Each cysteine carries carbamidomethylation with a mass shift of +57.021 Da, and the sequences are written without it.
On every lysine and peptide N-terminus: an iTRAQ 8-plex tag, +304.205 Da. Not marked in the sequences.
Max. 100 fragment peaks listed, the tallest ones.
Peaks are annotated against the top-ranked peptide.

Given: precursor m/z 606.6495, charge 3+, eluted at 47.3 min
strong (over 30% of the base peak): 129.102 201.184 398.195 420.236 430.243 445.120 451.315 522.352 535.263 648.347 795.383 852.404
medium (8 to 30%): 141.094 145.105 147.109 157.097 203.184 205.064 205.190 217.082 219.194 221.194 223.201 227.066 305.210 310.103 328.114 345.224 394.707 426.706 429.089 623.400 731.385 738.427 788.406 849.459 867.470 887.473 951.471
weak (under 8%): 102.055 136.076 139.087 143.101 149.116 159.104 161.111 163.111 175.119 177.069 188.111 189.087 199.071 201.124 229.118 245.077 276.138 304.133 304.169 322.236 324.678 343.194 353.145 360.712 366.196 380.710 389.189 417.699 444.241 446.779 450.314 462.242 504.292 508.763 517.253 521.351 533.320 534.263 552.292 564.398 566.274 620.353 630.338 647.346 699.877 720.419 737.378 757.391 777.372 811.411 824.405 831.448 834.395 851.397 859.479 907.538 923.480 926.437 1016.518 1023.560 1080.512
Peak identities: imm. E at 102.055, internal GV-CO at 129.102, internal GV at 157.097, internal M(ox)G-CO at 177.069, internal DT-CO at 189.087, internal DT-H2O at 199.071, internal DL-CO at 201.124, internal M(ox)G at 205.064, internal DT at 217.082, internal ED-H2O at 227.066, internal DL at 229.118, internal ED at 245.077, internal M(ox)GV at 304.133, intact tag at 305.210, y4-H2O^2 at 360.712, b1 at 420.236, y1 at 451.315, b2-H2O at 517.253, y2 at 522.352, b2 at 535.263, a3 at 620.353, y3 at 623.400, b3-H2O at 630.338, b3 at 648.347, y4-H2O at 720.419, b4-CH4SO at 731.385, y4 at 738.427, b4-H2O at 777.372, b5-CH4SO at 788.406, b4 at 795.383, a5 at 824.405, b5-H2O at 834.395, y5-H2O at 849.459, b5 at 852.404, y5 at 867.470, b6-CH4SO at 887.473, a6 at 923.480, b6 at 951.471, b7-CH4SO at 1016.518, y7 at 1023.560, b7 at 1080.512
Possible identities:
1. DDLM(ox)GVEDTAK (almost certain, 99%)
Mods: oxidation on M4; Molecular formula: C62[13C]14H128N18[15N]2O28S; Mass error: -3.9 ppm; Explained intensity: 60%; Backbone bonds with an ion: 10 of 10; Protein match: Vacuolar protein sorting-associated protein 52 homolog (Vps52, O55166); Protein positions: 319-329; Stretches of unproven order: none

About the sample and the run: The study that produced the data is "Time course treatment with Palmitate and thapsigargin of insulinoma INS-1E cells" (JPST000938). Sample origin: Rattus rattus. Conditions of this sample: material: INS-1E insulinoma cells; strain: INS-1E. Protein cleavage by trypsin. The fragmentation method was HCD, and the measurements were made on LTQ Orbitrap Velos.